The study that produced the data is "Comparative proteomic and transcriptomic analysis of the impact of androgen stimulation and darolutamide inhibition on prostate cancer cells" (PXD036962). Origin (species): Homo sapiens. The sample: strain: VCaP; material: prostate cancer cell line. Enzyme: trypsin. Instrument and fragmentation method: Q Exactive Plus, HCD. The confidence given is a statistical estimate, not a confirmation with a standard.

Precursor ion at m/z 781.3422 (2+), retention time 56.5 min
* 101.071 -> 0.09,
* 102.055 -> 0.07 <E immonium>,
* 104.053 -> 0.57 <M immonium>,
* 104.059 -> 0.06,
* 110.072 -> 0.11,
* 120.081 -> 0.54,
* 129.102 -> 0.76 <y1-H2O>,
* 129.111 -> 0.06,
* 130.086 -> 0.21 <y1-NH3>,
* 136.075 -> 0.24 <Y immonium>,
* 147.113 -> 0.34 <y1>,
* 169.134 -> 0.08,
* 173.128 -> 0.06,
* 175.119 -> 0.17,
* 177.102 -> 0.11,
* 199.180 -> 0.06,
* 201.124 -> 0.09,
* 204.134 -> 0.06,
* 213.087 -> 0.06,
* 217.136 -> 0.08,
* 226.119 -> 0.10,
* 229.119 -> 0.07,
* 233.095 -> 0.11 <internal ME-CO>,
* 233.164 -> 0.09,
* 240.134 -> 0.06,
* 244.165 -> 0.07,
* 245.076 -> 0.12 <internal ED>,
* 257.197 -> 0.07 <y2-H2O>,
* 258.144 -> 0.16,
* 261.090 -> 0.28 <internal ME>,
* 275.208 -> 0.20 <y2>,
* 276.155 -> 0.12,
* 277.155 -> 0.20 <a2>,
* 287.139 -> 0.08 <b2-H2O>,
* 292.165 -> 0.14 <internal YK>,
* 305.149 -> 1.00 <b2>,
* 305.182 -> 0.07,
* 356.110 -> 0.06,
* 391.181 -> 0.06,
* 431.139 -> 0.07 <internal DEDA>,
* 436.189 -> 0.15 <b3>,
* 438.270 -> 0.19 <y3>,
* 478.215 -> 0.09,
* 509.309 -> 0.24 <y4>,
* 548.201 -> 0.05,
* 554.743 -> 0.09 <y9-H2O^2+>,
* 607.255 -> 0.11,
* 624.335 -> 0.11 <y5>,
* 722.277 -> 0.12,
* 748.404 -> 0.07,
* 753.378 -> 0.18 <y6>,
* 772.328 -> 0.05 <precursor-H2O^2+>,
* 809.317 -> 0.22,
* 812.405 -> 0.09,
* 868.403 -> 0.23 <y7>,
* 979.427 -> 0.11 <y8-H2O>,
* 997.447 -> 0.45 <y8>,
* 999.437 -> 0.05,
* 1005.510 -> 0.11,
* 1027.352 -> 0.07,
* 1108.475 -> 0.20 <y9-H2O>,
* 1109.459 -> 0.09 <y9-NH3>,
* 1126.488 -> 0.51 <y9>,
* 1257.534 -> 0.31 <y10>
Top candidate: [Formyl]-YLMEEDEDAYKK
Est. probability: 85%
Mods: formylation on the N-terminus
Formula: C68H100N14O26S
Theoretical neutral mass: 1560.6654 Da
Share of listed intensity explained: 68%
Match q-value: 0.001
Protein: Large ribosomal subunit protein uL18 (RPL5, P46777)
Protein positions: 210-221
Protein's organism: Homo sapiens
Observed mass: 1560.670 Da